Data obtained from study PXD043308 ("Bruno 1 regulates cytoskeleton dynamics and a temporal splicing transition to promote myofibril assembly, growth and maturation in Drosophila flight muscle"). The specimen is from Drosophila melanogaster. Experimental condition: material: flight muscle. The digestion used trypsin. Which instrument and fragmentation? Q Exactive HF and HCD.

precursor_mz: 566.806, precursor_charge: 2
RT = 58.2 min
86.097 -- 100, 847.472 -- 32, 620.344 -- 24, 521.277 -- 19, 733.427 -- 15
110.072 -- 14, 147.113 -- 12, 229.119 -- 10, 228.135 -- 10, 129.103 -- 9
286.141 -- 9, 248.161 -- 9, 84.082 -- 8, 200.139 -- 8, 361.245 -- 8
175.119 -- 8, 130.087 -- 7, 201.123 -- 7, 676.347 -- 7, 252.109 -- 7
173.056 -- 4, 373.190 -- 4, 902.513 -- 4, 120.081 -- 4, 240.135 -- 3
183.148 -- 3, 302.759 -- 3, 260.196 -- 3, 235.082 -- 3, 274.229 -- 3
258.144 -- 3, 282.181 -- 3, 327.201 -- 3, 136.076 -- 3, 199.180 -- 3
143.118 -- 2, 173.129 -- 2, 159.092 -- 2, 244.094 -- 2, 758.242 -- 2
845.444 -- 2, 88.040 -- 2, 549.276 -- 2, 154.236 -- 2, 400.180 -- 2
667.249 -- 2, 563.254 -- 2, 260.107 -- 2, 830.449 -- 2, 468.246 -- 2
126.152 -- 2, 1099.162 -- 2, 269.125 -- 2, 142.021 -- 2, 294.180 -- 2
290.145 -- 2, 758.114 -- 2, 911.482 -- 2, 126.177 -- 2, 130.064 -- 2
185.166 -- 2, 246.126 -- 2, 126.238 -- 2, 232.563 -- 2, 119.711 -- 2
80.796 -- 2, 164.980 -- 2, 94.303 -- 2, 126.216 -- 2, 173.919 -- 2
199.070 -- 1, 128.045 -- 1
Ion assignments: y1 147.113, y2 248.161, y3 361.245, y4 521.277, y5 620.344, y6 733.427, y7 847.472, b2 173.056, b3 286.141, b4 400.180, y1-H2O 129.103, y1-NH3 130.087, y7-NH3 830.449, a1 88.040, a3 258.144, int(IN-CO) 200.139, int(IN) 228.135, int(VC[Carbamidomethyl]) 260.107, int(NLV) 327.201, int(LVC[Carbamidomethyl]) 373.190, immonium K-NH3 84.082, immonium L/I 86.097
Best candidate: DGINLVC[Carbamidomethyl]LTK (firm)
PTMs: carbamidomethylation on C7; Chemical formula: C48H85N13O16S; Share of listed intensity explained: 66%; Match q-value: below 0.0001; Source protein: 26S proteasome non-ATPase regulatory subunit 4 (Rpn10, P55035); Position in protein: 31-40; Protein's organism: Drosophila melanogaster